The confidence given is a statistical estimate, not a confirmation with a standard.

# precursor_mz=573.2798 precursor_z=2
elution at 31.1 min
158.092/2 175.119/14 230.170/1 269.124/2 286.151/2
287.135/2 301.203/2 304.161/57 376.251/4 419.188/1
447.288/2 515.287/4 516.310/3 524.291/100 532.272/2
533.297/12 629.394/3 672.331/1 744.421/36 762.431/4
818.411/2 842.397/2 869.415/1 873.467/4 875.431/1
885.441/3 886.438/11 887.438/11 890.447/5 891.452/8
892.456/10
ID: (+304.21)-AAS(+79.97)LDER, probability 99%
PTMs: a TMTpro tag on the N-terminus and phosphorylation on S3 | Theoretical neutral mass: 1144.5450 Da | Intensity explained: 75% | Backbone bonds with an ion: 6 of 6 | Organism: Homo sapiens | Neutral mass: 1144.545 Da
Interpreted peaks:
158.092 → y1-NH3
175.119 → y1
286.151 → y2-H2O
287.135 → y2-NH3
304.161 → y2
376.251 → b1
419.188 → y3
447.288 → b2
516.310 → b3-H3PO4
524.291 → precursor-H3PO4^2+
532.272 → y4
629.394 → b4-H3PO4
672.331 → y6-H3PO4
744.421 → b5-H3PO4
842.397 → b5
873.467 → b6-H3PO4

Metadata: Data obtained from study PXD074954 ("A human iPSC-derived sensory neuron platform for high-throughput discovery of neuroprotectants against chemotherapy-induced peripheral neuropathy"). The sample originates from Homo sapiens. Digested with trypsin. The instrument in this experiment was Orbitrap Ascend; ions were fragmented by HCD.